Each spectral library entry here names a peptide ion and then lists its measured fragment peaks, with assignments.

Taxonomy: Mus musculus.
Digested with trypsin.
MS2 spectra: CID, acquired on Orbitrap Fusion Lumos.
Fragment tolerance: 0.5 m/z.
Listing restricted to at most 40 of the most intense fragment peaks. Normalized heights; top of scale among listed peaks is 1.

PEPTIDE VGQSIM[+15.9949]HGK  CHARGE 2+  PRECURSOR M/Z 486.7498
221.2:0.02
239.2:0.03
285.2:0.01
341.2:0.02 [y3]
353.9:0.04
368.2:0.02
400.1:0.10 [y7-H2O(2+)]
401.0:0.02
408.9:0.02 [y7(2+)]
424.3:0.02
428.3:0.01
429.5:0.02
437.4:0.11 [y8(2+)]
438.2:0.03
442.7:0.02
445.9:0.02
453.5:0.02
454.9:0.17
455.9:0.04
457.1:0.03
464.0:0.02
464.7:0.02
465.3:0.01
467.4:0.02
468.2:0.03 [b5-NH3]
469.0:0.19
470.1:0.01
471.6:0.04
474.5:0.01
477.9:1.00 [precursor-H2O(2+)]
480.6:0.05
520.3:0.02
601.4:0.02 [y5]
624.5:0.01
688.5:0.08 [y6]
706.5:0.03
734.5:0.09
769.5:0.02
835.6:0.03
844.5:0.02
Chance of being right: 99%